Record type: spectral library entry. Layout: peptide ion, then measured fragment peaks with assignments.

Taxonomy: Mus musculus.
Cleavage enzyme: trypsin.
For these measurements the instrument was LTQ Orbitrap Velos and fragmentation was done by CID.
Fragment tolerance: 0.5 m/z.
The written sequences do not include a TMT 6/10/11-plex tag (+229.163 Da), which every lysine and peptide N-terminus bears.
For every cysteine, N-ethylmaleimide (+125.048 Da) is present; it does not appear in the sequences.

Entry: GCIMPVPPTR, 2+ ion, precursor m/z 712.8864
313.29  5.15
356.17  4.40 (y3-NH3)
410.25  15.60
436.21  4.23
451.31  4.97
452.26  4.47
453.17  25.39 (y4-NH3)
470.23  28.42 (y4)
471.24  5.03 (y4 13C)
487.39  5.64
494.78  4.60
507.75  4.72
515.16  8.45 (b2)
582.45  4.58
600.38  19.02 (a3)
628.11  22.00
629.66  4.12
633.31  9.45
661.45  4.44
666.34  43.46 (y6)
667.27  12.31 (y6 13C)
681.40  4.32
687.57  4.05
691.03  55.91
691.87  20.95
693.69  6.09
694.90  5.41
698.67  4.75
700.83  3.89
703.92  11.91 (p-H2O++)
731.34  5.51 (a4)
752.06  4.41
759.33  43.97 (b4)
760.22  4.65 (b4 13C)
761.10  4.83
788.45  5.06
797.49  19.74 (y7)
799.66  22.44
800.49  4.00
801.74  4.82
824.01  4.06
829.11  5.83
837.73  5.49
847.47  5.07
856.41  7.24 (b5)
858.18  5.29
880.80  9.09
886.77  6.53
897.35  4.35
910.50  8.69 (y8)
927.46  25.88 (a6)
929.76  10.78
930.99  11.90
955.48  100.00 (b6)
956.51  9.06 (b6 13C)
990.88  5.15
1138.52  9.11 (y9)
1195.45  12.74
1250.60  7.00 (b9)
1266.57  11.91
1267.57  19.73
1268.53  16.33
1269.57  21.11
1270.57  17.91
Estimated probability: 0.99

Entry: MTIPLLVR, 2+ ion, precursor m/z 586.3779
175.14  17.57 (y1)
230.16  43.53
257.15  10.94 (y2-NH3)
333.22  17.79 (a1)
336.72  14.14
361.19  34.77 (b1)
370.29  11.75 (y3-NH3)
375.34  6.78
376.26  45.56
418.55  16.28
419.51  17.93
432.24  24.16
444.32  7.56 (b2-H2O)
449.79  12.81
457.29  7.11
462.25  38.92 (b2)
473.22  19.09
489.31  11.42
499.30  7.64
514.09  7.70
531.32  12.52
536.46  7.18
537.46  6.90
543.39  17.11
547.33  15.61 (a3)
550.82  19.30
557.35  17.79 (b3-H2O)
558.35  36.30
559.31  10.26
563.47  9.96
564.39  43.58
565.33  16.27
568.35  24.98
569.26  17.07
571.48  7.27
572.34  15.89
573.32  9.77
574.31  13.68
575.34  95.61 (b3)
576.21  11.18 (b3 13C)
577.49  71.19 (p-H2O++)
580.32  8.71
597.44  52.44 (y5)
598.54  7.98 (y5 13C)
602.43  9.14
710.46  27.34 (y6)
757.54  6.98 (a5)
785.43  99.76 (b5)
786.53  13.57 (b5 13C)
811.55  95.51 (y7)
812.56  10.69 (y7 13C)
870.63  10.82
898.55  100.00 (b6)
899.58  9.41 (b6 13C)
919.46  7.72
920.46  10.76
942.57  37.45
997.58  66.89 (b7)
998.60  7.75 (b7 13C)
1013.57  34.55
1014.58  62.11
1015.59  45.21
1016.56  50.59
1017.55  60.11
Estimated probability: 0.99